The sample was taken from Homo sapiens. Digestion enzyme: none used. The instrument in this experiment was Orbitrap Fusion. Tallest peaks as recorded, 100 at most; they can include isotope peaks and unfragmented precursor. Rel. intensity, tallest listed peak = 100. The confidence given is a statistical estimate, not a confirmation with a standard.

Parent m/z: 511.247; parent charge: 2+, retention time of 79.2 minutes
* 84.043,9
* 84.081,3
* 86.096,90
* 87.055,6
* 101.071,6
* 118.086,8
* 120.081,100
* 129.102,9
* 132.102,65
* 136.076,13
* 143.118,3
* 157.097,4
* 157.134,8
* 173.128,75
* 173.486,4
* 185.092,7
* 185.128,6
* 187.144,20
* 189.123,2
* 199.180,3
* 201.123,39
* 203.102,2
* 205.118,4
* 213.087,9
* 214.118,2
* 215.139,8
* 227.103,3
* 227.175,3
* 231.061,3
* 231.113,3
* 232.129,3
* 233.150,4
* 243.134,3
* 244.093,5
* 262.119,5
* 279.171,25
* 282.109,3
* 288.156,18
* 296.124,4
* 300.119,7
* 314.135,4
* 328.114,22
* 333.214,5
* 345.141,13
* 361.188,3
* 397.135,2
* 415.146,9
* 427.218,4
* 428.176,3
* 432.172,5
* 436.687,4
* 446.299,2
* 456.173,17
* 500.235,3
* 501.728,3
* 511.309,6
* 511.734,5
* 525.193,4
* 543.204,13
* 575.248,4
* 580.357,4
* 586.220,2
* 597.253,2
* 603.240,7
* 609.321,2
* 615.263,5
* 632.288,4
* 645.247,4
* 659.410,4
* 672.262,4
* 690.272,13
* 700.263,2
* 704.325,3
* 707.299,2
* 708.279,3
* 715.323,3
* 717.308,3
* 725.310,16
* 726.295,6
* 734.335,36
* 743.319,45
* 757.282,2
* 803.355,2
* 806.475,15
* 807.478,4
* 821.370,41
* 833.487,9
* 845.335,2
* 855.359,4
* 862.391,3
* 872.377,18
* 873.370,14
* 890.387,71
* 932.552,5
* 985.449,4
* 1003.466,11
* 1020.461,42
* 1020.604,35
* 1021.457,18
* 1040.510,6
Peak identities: 120.081 [immonium F], 86.096 [immonium L/I], 173.128 [a2], 890.387 [b8], 132.102 [y1], 743.319 [b7], 821.370 [y7], 201.123 [b2], 734.335 [y6], 279.171 [y2], 328.114 [int(PDD)], 288.156 [b3], 872.377 [b8-H2O], 456.173 [int(PDDQ)], 725.310 [b7-H2O], 213.087 [int(PD)], 415.146 [int(SPDD)], 84.043 [immonium Q-NH3], 300.119 [int(SPD)], 185.092 [int(SP)], 603.240 [int(PDDQF)], 726.295 [b7-NH3], 101.071 [immonium Q], 244.093 [int(DQ)], 615.263 [b6], 157.097 [int(SP-CO)], 282.109 [int(SPD-H2O)], 231.061 [int(DD)], 717.308 [y6-NH3], 715.323 [a7], 862.391 [a8], 500.235 [b5], 597.253 [b6-H2O], 803.355 [y7-H2O]
Assignment: SLSPDDQFL
Estimated confidence: 99%
Chemical formula: C45H68N10O17
Monoisotopic mass: 1020.4764 Da
Protein: Denticleless protein homolog (DTL, Q9NZJ0)
Species: Homo sapiens
Observed mass: 1020.479 Da
Looks chimeric with: TLFNVIKSV (2+), giving 118.086 [y1], 205.118 [y2], 215.139 [b2], 333.214 [y3], 446.299 [y4], 659.410 [y6], 806.475 [y7]